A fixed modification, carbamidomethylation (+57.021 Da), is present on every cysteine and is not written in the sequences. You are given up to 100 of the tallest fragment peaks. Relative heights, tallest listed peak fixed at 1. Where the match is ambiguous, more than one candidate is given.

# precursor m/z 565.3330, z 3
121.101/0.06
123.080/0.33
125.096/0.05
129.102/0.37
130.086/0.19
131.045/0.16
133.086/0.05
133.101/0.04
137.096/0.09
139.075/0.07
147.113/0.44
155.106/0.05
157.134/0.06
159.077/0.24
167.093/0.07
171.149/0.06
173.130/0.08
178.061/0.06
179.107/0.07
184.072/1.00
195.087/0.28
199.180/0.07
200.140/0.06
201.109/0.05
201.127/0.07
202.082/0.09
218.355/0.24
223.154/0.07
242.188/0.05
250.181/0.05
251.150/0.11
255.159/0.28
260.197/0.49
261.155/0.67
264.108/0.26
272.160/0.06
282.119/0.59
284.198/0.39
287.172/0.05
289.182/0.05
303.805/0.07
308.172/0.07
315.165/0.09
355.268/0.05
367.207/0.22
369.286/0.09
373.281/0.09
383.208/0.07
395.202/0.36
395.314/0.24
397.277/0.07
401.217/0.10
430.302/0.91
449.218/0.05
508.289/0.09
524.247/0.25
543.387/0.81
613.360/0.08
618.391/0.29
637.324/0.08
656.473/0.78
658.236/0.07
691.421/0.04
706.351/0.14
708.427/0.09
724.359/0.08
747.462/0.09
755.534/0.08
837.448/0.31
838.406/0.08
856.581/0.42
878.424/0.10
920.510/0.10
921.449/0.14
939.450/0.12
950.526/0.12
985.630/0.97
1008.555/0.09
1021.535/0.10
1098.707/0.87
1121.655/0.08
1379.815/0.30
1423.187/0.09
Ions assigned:
184.072: b2-H2O
985.630: y9
430.302: y4
1098.707: y10
543.387: y5
656.473: y6
282.119: int(SGH)
260.197: y2
147.113: y1
856.581: y8
284.198: int(ILG)
129.102: y1-H2O
395.202: int(LSGH)
1379.815: y13
618.391: y11 2+
195.087: int(GH)
264.108: int(SGH-H2O)
130.086: y1-NH3
131.045: b1
921.449: b9-H2O
939.450: b9
251.150: int(HL)
315.165: b3
373.281: y3
202.082: b2
755.534: y7
838.406: b8
397.277: int(ILGL)
223.154: int(HL-CO)
167.093: int(GH-CO)
308.172: int(GHL)
272.160: int(ALS)
355.268: y3-H2O
287.172: a3
242.188: y2-H2O
Assignment: [+43.0058]-SALSGHLETVILGLLK
Match confidence: good
Monoisotopic mass: 1692.9774 Da; Precursor mass error: -0.1 ppm; Bond coverage: 14 of 15; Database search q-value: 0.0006; Source protein: Annexin A2 (Anxa2, P07356); Position in protein: 89-104; Organism: Mus musculus; Order not shown by the fragments: S4-G5

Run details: Sample species: Mus musculus. The study asks whether intra-articular senolytic treatment (UBX0101, a p53/MDM2 interaction inhibitor) changes oxidative post-translational modifications (advanced glycation and lipoxidation end products) and protein abundance in knee joint cartilage of young and aged mice with surgically induced osteoarthritis. Young (10 week) and aged (19 month) male mice received anterior cruciate ligament transection and then vehicle or UBX0101 injections, and cartilage proteins were analysed by label-free proteomics. Recorded for this sample: strain: C57BL/6; material: knee joint cartilage; health: osteoarthritis (anterior cruciate ligament transection). The peptides come from proteins digested with trypsin. Analysis was carried out on Q Exactive HF.